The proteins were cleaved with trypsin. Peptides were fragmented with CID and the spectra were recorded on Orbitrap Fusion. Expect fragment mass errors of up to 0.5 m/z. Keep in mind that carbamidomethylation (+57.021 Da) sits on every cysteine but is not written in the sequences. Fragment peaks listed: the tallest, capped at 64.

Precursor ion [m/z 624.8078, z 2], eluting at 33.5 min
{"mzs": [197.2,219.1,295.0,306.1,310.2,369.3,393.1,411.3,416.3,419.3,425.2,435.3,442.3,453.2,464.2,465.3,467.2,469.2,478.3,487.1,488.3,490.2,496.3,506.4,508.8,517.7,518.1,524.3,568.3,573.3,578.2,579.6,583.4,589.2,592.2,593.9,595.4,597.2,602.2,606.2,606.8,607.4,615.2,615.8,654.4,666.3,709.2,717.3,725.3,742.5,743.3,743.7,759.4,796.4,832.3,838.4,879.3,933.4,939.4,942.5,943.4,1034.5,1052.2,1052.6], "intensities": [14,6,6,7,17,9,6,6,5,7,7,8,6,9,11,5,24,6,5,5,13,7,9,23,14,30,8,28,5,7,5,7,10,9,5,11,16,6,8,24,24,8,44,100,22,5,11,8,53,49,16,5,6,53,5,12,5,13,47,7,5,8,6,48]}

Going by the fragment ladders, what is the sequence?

The precursor ion (m/z 624.8078, charge 2+) has a neutral mass of 1247.601 Da.

y ladder, starting at 19.018 for water plus a proton, read from the C-terminus:
y2 306.1: +287.1 = tentatively M + R, or T + W, order unknown
y3 469.2: +163.1 = Y
y4 583.4: +114.2 = N
y5 654.4: +71.0 = A
y6 725.3: +70.9 = A
y7 796.4: +71.1 = A
y8 933.4: +137.0 = H
y9 1034.5: +101.1 = T
Last y ion to MH+: 214.1 = tentatively D + V, or L/I + T, order unknown

With a proton (1.007) as the starting point, the b ladder from the N-terminus reads:
b 453.2: +452.2 = an unresolved gap
b 524.3: +71.1 = A
b 595.4: +71.1 = A
b 666.3: +70.9 = A

What the steps support is <214.1>THAAANY<287.1>; they leave the rest open.

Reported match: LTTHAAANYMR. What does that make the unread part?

Gap 214.1 -> LT (214.132)
Gap 287.1 -> MR (287.142)
Calculated mass 1247.608 Da; observed 1247.601 Da.

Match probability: 0.99
Peak labels:
y2 306.1
y3 469.2
y4 583.4
y5 654.4
y6 725.3
y7 796.4
y8 933.4
y8(2+) 467.2
y9 1034.5
y9(2+) 517.7
y10(2+) 568.3
b4 453.2
b5 524.3
b6 595.4
b7 666.3
y9-H2O(2+) 508.8
b2-H2O 197.2
b4-H2O 435.3
b5-H2O 506.4
a4 425.2
a5 496.3
parent-H2O(2+) 615.8